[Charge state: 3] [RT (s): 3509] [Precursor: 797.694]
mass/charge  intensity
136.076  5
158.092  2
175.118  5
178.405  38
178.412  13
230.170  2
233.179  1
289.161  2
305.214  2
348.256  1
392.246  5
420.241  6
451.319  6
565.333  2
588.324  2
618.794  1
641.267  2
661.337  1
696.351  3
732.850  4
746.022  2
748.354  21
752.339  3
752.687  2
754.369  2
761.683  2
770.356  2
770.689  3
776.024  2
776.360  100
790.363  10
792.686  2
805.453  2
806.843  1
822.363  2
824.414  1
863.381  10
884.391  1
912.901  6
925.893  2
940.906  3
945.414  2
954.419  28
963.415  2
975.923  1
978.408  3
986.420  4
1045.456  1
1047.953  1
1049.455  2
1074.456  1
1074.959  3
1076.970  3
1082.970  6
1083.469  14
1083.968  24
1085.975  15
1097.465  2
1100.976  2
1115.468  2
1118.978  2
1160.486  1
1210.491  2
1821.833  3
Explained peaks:
y1+ +R	175.12
y3+ +GG	289.16
y5+ +WI	588.32
y6+ +C[+57.0215]	748.35
y7+ +D	863.38
y12++	752.34
y14++ +YT	884.39
y15++ +G	912.90
y16++ +M[+15.9949]	986.42
b1+ +[+304.2071]-D	420.24
y1-NH3+	158.09
y10-NH3+	1210.49
y16-CH4SO++	954.42
b5-CH4SO+	824.41
a1+	392.25
p-CH4SO+++	776.36
Y immonium	136.08
intact tag	305.21
Peptide: [+304.2071]-DM[+15.9949]GYTYLNIDDC[+57.0215]WIGGR with a sodium ion in place of a proton (+21.982 Da); the site is not settled - probable
Precursor neutral mass: 2390.060 Da

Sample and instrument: The material is from Homo sapiens. Cleavage enzyme: trypsin. MS2 spectra: HCD, acquired on Orbitrap Fusion Lumos.